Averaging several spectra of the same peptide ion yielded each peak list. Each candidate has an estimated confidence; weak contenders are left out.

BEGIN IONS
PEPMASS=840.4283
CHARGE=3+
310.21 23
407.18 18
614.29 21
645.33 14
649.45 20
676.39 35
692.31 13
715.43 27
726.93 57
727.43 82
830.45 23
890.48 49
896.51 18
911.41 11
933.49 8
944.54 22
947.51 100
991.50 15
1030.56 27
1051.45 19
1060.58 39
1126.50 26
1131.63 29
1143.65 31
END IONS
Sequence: TDAFFETSVAGVYAIGDVATFPLK
Conf.: 90%
Chemical formula: C118H175N25O36
Bonds covered: 6 of 23
Peaks accounted for:
y_9: 947.51
y_8: 890.48
y_10: 1060.58
y_6: 676.39
y_11: 1131.63
b_11: 1126.50
b_10-H2O: 1051.45

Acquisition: The specimen is from Zea mays. The method of fragmentation was CID.